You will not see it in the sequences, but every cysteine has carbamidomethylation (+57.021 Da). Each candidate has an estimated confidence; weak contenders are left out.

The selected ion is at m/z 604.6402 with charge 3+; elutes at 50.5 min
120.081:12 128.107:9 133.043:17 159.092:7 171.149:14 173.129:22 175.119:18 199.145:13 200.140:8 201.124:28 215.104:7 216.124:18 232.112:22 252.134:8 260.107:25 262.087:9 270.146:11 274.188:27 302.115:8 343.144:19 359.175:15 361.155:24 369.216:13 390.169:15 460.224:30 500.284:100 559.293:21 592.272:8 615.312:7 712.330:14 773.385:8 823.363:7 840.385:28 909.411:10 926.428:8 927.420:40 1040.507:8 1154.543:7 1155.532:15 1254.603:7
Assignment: VTCVVVDIS[-18.0106]QNDPEVR
Probability correct: 0.90
Lower-ranked matches: -
Mods: dehydration on S9; Formula: C76H126N22O27S; Calculated monoisotopic mass: 1810.8883 Da; Precursor error: +5.7 ppm; Matched intensity: 72%; Cleavages seen: 11 of 15; Stretches of unproven order: V1-T2, S9-N11, P13-E14
Annotation:
133.043  imm. C(cam)
171.149  int. VV-CO
173.129  a(2)
175.119  y(1)
199.145  int. VV
201.124  b(2)
215.104  int. VD
232.112  int. CV-CO
260.107  int. CV
262.087  int. TC
274.188  y(2)
343.144  b(3)-H2O
359.175  int. CVV
361.155  b(3)
460.224  b(4)
500.284  y(4)
559.293  b(5)
615.312  y(5)
712.330  y(6)-NH3
773.385  b(7)
840.385  y(7)-NH3
909.411  y(8)-NH3
926.428  y(8)
1154.543  y(10)

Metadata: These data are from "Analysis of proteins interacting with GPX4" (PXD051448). Sample source (organism): Homo sapiens. The study identifies proteins that interact with GPX4. A375 and 293T cells were infected with lentivirus encoding Flag-GPX4 or empty vector, and Flag-tagged complexes were enriched with anti-Flag magnetic beads and analysed by LC-MS/MS, with the empty vector as pull-down control in each cell line. The digestion used trypsin. Instrument = LTQ Orbitrap; fragmentation = HCD.